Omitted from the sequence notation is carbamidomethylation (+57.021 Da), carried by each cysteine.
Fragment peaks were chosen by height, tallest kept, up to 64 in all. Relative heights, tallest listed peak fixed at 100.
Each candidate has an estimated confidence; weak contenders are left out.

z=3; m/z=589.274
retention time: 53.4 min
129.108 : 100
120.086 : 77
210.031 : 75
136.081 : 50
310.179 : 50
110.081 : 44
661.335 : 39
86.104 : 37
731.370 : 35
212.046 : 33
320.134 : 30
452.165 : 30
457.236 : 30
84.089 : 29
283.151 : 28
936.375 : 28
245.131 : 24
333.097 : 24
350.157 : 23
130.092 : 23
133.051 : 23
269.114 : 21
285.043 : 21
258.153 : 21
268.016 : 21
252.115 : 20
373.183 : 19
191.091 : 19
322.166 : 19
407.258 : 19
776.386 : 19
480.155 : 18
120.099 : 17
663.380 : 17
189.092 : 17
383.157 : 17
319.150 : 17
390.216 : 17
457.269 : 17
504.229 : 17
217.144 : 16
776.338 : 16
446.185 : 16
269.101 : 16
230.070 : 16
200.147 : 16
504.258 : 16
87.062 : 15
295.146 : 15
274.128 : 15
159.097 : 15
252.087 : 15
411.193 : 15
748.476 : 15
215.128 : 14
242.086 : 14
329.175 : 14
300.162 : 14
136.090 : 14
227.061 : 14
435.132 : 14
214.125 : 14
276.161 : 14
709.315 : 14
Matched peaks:
- y2+, 276.16
- y4+, 504.23
- y6+, 731.37
- b2+, 350.16
- b7+, 936.38
- y2-H2O+, 258.15
- y3-NH3+, 373.18
- y5-H2O++, 300.16
- a2+, 322.17
Proposed sequence: YWMHNGFVNINNEK (90%)
PTMs: none; Chemical formula: C80H112N22O22S; Calculated monoisotopic mass: 1764.8042 Da; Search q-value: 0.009

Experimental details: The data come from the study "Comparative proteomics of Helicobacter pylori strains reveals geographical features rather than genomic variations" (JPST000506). Experimental condition: organism: Helicobacter pylori. For digestion, trypsin was used.